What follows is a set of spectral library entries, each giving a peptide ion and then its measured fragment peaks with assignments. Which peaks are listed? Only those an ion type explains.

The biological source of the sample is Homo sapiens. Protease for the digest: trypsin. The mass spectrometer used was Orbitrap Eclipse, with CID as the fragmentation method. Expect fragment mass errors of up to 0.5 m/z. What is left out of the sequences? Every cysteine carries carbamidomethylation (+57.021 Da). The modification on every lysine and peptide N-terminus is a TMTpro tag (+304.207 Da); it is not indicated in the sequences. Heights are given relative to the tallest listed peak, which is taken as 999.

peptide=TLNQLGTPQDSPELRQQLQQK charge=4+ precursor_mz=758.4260
451.37 83 y1
519.34 43 b2
579.46 76 y2
633.49 41 b3
667.41 999 y14³⁺
673.63 99 y8²⁺
707.56 69 y3
720.10 90 y16³⁺
730.45 82 b11²⁺
786.82 259 y10²⁺
874.61 125 b5
875.61 56 b5 13C
887.53 47 y12²⁺
951.77 182 y13²⁺
1000.38 514 y14²⁺
1032.67 255 b7
1033.66 148 b7 13C
1050.84 55 y15²⁺
1079.44 89 y16²⁺
Confidence in the match: high, 99%

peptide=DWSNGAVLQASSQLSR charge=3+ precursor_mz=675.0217
262.17 189 y2
375.27 126 y3
420.21 37 b1
432.67 209 b5²⁺
438.77 35 y8²⁺
468.30 378 b6²⁺
495.32 131 y9²⁺
503.34 142 y4
517.79 691 b7²⁺
544.91 56 y10²⁺
574.32 410 b8²⁺
590.35 254 y5
606.33 45 b2
638.41 80 b9²⁺
659.45 80 y6-H2O
693.34 31 b3
717.50 189 b11²⁺
730.39 45 y7-H2O
748.42 403 y7
749.40 41 y7 13C
751.88 80 b12-H2O²⁺
807.28 50 b4
816.07 58 b13-H2O²⁺
824.98 111 b13²⁺
858.47 49 y8-H2O
864.42 28 b5
872.57 37 b14-H2O²⁺
876.47 330 y8
877.48 50 y8 13C
881.58 999 b14²⁺
916.05 80 b15-H2O²⁺
925.11 330 b15²⁺
935.47 286 b6
936.42 39 b6 13C
989.56 203 y9
1034.55 392 b7
1035.50 45 b7 13C
1088.72 52 y10
1147.63 105 b8
1275.73 38 b9
Confidence in the match: high, 99%

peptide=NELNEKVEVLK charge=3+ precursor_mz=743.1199
451.36 801 y1
452.29 183 y1 13C
548.33 205 b2
564.48 632 y2
661.40 134 b3
662.60 362 y6²⁺
663.53 421 y3
668.84 519 b6²⁺
718.49 999 b7²⁺
727.06 123 y7²⁺
783.05 957 b8²⁺
792.56 559 y4
832.58 786 b9²⁺
840.67 198 y9²⁺
889.17 804 b10²⁺
891.63 310 y5
904.59 349 b5
905.41 130 b5 13C
1323.85 159 y6
Confidence in the match: high, 99%